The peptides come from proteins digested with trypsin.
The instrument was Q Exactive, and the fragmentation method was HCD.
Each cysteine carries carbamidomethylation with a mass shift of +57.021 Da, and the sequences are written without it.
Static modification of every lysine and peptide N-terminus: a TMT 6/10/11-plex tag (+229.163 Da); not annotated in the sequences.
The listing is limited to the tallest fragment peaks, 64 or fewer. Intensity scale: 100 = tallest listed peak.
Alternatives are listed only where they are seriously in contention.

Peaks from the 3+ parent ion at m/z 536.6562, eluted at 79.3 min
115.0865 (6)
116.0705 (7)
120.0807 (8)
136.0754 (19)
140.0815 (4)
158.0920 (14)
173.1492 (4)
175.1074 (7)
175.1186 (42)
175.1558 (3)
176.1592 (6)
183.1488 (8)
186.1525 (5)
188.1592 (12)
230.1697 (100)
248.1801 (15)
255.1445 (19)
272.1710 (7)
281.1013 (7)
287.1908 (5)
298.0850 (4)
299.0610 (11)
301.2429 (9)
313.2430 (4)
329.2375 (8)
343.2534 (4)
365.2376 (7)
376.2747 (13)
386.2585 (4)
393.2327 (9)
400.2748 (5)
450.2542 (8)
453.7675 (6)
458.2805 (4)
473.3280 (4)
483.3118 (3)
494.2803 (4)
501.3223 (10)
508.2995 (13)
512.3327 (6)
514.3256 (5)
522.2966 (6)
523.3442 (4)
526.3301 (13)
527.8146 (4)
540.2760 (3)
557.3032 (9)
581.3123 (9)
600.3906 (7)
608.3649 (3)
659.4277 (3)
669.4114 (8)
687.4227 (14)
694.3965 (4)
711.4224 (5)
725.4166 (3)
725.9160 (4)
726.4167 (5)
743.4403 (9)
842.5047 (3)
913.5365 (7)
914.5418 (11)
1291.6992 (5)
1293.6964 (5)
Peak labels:
y(1) 175.1186
y(5) 557.3032
y(7)²⁺ 514.3256
y(9)²⁺ 608.3649
b(1) 393.2327
b(2) 494.2803
b(3) 581.3123
b(4) 694.3965
b(5)²⁺ 526.3301
y(1)-NH3 158.0920
y(5)-NH3 540.2760
a(1) 365.2376
int(TSIK) 659.4277
Y immonium 136.0754
whole tag 230.1697
Putative IDs:
#1 YTSIKPLGDR	99%
Mods: only the fixed ones
Elemental formula: C67[13C]8H124N16[15N]2O20
Precursor error: +1.2 ppm
Matched intensity: 42%
Cleavages seen: 6 of 9
Precursor neutral mass: 1606.947 Da
Residues whose order the peaks leave open: P6-D9